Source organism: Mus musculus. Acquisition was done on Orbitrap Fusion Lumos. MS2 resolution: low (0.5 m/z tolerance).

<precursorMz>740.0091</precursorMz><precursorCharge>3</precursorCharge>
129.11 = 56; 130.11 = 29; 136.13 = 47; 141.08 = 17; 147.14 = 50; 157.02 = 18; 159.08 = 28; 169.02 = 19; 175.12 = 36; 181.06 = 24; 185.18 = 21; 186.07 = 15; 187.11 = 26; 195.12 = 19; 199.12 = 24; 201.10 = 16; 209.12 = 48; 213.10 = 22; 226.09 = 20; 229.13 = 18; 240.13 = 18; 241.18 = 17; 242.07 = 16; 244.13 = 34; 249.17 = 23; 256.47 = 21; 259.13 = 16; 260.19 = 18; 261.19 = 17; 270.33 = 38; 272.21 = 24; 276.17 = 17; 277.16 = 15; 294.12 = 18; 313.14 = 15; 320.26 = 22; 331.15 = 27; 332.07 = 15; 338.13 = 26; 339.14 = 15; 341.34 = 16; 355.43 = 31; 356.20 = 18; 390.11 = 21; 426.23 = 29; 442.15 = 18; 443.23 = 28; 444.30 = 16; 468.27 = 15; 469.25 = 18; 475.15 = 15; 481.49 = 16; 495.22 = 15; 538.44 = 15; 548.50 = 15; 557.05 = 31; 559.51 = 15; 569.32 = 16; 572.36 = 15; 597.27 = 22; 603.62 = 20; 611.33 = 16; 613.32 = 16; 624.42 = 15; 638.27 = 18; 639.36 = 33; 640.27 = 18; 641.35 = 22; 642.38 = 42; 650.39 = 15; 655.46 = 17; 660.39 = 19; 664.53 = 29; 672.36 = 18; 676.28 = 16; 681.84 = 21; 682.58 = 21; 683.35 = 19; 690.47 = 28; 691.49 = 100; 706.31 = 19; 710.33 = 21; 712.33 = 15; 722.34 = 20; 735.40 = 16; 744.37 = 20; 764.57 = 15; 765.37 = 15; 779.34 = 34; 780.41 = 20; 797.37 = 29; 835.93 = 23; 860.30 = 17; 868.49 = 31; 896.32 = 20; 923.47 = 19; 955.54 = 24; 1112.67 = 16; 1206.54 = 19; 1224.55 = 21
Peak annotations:
129.11  y1-H2O
147.14  y1
209.12  b2
244.13  y2
320.26  b6(2+)
331.15  y3
338.13  b3-H2O
443.23  b4
468.27  y4
557.05  b11(2+)
597.27  y11(2+)
611.33  a6
639.36  b6
640.27  b6 iso1
655.46  b14-H3PO4(2+)
691.49  b20(3+)
710.33  b7
779.34  b8-H2O
780.41  b8-H2O iso1
797.37  b8
868.49  y8
1224.55  y12-H3PO4
Candidates, best first:
- HAFSPVASVESAS[Phospho]GETLHSPK [50%]
- HAFSPVASVES[Phospho]ASGETLHSPK [45%]
The fragments leave the site open.